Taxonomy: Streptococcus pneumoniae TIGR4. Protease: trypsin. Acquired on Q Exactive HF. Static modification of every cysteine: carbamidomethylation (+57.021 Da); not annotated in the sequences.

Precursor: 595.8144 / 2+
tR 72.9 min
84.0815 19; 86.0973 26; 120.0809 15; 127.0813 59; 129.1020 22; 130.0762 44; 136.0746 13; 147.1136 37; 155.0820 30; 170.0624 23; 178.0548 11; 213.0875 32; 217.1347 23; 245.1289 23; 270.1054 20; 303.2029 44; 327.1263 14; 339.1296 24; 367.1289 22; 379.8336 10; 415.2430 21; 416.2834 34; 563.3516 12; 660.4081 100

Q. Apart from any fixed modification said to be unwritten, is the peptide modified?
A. None to report.

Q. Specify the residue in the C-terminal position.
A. K = lysine.

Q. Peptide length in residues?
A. 11 residues in total.

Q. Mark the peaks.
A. 147.1136 y1, 303.2029 y3, 416.2834 y4, 563.3516 y5, 660.4081 y6, 155.0820 b2, 270.1054 b3, 129.1020 y1-H2O, 367.1289 b4-NH3, 213.0875 int(PD), 217.1347 int(FP-CO), 245.1289 int(FP), 84.0815 imm K-NH3, 86.0973 imm L/I, 120.0809 imm F

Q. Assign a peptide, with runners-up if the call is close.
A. {"GPDNFPFLGVK": 0.99}